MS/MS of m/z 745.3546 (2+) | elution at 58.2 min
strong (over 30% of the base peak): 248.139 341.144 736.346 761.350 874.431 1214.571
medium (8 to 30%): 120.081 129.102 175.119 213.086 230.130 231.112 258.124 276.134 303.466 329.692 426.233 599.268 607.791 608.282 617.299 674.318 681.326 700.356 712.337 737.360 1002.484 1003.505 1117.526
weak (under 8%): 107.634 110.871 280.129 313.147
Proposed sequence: QFPDQLSGGEQQR - high
Monoisotopic mass: 1488.6957 Da
Precursor mass error: -0.7 ppm
Matched intensity: 78%
From protein: Cell division ATP-binding protein FtsE (ftsE, A0ABM5M1H9)
Position in protein: 133-145
Protein's organism: Bacillus atrophaeus
Observed mass: 1488.695 Da
Assigned peaks:
* 120.081 = F immonium
* 175.119 = y1
* 213.086 = internal-PD
* 248.139 = a2
* 258.124 = b2-H2O
* 276.134 = b2
* 341.144 = internal-PDQ
* 599.268 = y11-NH3++
* 607.791 = y11++
* 617.299 = y5
* 674.318 = y6
* 681.326 = y12++
* 712.337 = b6-NH3
* 736.346 = precursor-H2O++
* 761.350 = y7
* 874.431 = y8
* 1002.484 = y9
* 1117.526 = y10
* 1214.571 = y11

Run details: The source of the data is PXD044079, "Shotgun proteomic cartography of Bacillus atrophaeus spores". In terms of species, the sample is from Bacillus atrophaeus ATCC 9372. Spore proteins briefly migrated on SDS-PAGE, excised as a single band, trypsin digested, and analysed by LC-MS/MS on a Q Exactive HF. The sample: strain: ATCC 9372; material: spores; extract: SDS-PAGE single band, trypsin digest. Cleavage enzyme: trypsin. Acquired on Q Exactive HF.